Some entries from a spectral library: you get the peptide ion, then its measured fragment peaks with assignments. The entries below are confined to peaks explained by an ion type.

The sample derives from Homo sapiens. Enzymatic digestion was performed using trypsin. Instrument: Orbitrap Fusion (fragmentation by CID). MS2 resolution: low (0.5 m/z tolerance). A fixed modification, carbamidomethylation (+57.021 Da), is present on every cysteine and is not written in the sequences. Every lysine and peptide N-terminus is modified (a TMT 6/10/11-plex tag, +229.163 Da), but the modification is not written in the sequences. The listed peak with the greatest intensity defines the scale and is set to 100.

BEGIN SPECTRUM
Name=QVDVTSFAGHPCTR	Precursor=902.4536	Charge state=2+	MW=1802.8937
358.19:22 (b1)
457.21:9 (b2)
516.10:7 (y4-NH3)
533.19:39 (y4)
572.25:92 (b3)
670.35:13 (y5)
671.33:21 (b4)
727.31:21 (y6)
772.40:17 (b5)
798.26:14 (y7)
859.51:13 (b6)
893.67:30 (parent-H2O^2)
945.50:16 (y8)
988.42:10 (b7-H2O)
1032.45:18 (y9)
1077.49:23 (b8)
1116.53:7 (b9-H2O)
1133.46:31 (y10)
1232.53:100 (y11)
1233.39:16 (y11 M+1)
1243.60:14 (a10)
1271.62:50 (b10)
1347.51:36 (y12)
1446.59:27 (y13)
END SPECTRUM
Estimated confidence: 99%

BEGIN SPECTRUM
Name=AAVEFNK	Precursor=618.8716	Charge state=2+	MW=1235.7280
301.07:14 (b1)
372.16:18 (b2)
376.21:44 (y1)
471.16:22 (b3)
473.20:6 (y2-NH3)
490.29:43 (y2)
600.31:37 (b4)
610.02:100 (parent-H2O^2)
637.29:26 (y3)
747.33:42 (b5)
748.15:11 (b5 M+1)
766.33:27 (y4)
833.33:7 (a6)
865.46:20 (y5)
936.50:22 (y6)
END SPECTRUM
Estimated confidence: 99%

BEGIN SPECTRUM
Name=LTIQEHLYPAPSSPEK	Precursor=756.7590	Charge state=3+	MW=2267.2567
376.26:11 (y1)
476.29:66 (b6^2)
521.38:17 (y8^2)
532.89:89 (b7^2)
602.62:35 (y9^2)
614.29:100 (b8^2)
662.96:9 (b9^2)
689.30:9 (y4)
698.44:43 (b10^2)
738.14:10 (b11-H2O^2)
750.79:10 (parent-H2O^3)
814.37:14 (b5)
815.44:8 (b5 M+1)
834.00:7 (b13^2)
873.48:45 (y6)
874.42:9 (y6 M+1)
913.24:6 (y14^2)
1041.57:94 (y8)
1042.55:22 (y8 M+1)
1064.64:11 (b7)
1204.55:14 (y9)
1227.65:22 (b8)
1228.57:6 (b8 M+1)
END SPECTRUM
Estimated confidence: 99%

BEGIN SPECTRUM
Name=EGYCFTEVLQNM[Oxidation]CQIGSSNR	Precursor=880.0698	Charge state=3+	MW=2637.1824
376.11:11 (y3)
463.16:12 (y4)
502.20:5 (y5-H2O)
520.20:58 (y5)
521.17:5 (y5 M+1)
591.80:7 (y10^2)
608.34:19 (b8^2)
633.25:21 (y6)
655.85:9 (y11^2)
664.81:10 (b9^2)
712.43:8 (y12^2)
761.42:11 (y7)
785.95:9 (b11^2)
859.45:32 (b12^2)
886.46:6 (b5)
921.29:12 (y8)
939.39:6 (b13^2)
1003.49:12 (b14^2)
1059.85:100 (b15^2)
1068.43:8 (y9)
1116.43:18 (b7)
1123.01:6 (b17-H2O^2)
1182.43:14 (y10)
1215.49:30 (b8)
1216.47:7 (b8 M+1)
1310.50:7 (y11)
1328.63:18 (b9)
1329.58:6 (b9 M+1)
1456.60:19 (b10)
1457.63:6 (b10 M+1)
END SPECTRUM
Estimated confidence: 99%